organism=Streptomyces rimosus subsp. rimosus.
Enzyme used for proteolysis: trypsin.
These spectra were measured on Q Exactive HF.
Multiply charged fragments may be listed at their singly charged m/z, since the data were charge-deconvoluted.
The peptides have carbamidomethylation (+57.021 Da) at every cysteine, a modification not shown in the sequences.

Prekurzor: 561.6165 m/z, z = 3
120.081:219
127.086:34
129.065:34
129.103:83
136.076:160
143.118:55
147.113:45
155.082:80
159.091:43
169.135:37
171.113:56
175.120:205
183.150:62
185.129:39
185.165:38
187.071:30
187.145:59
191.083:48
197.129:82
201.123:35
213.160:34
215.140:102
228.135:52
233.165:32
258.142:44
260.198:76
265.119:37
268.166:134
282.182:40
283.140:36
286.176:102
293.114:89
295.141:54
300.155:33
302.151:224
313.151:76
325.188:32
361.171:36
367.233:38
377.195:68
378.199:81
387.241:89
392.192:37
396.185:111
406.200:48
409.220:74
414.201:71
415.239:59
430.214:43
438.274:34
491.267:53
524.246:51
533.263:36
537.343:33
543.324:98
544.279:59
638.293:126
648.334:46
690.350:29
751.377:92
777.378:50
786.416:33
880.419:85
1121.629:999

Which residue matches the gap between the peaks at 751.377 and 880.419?
Delta = 129.042; match: glutamate (E) (residue mass 129.043).

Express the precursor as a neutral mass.
1681.828 Da, found by subtracting 1.00728 from the m/z and multiplying the difference by 3.

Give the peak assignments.
120.081: imm. F
175.120: y1
136.076: imm. Y
638.293: y5
751.377: y6
293.114: b2
880.419: y7
378.199: a3
409.220: y3
524.246: y4
406.200: b3
265.119: a2
392.192: y3-NH3
300.155: internal-GLE
786.416: b7-NH3
690.350: b6

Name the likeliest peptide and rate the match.
YEIVQGLEINDFSR
Conf.: 0.99